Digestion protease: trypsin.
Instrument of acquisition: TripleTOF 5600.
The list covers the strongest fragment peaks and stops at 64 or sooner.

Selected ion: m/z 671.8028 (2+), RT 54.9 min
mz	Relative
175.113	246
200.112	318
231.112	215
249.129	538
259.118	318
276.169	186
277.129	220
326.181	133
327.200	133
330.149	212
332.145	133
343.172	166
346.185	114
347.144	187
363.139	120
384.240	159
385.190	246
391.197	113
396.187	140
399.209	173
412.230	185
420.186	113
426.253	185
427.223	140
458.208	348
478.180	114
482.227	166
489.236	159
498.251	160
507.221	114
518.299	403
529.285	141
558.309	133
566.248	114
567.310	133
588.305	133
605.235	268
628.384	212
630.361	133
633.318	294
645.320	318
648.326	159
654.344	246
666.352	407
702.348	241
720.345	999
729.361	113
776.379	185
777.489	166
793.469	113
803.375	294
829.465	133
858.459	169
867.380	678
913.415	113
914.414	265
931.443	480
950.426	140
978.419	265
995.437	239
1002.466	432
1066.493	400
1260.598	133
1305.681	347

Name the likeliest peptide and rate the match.
EFAQM[Oxidation]SDELTR
Match confidence: probable
Alternative assignments: EFAQM[Oxidation]SDEITR - outside chance

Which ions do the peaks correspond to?
720.345  y6
867.380  y7
931.443  y8-64
518.299  y4
1066.493  y9
458.208  b4-18
633.318  y5
605.235  b5-18
978.419  y8-17
702.348  y6-18
995.437  y8
330.149  b3-18
276.169  y2

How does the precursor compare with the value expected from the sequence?
Using the theoretical m/z of 671.8008, one obtains an error of +3.0 ppm.

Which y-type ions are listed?
y2, y4, y5, y6, y7, y8 and y9.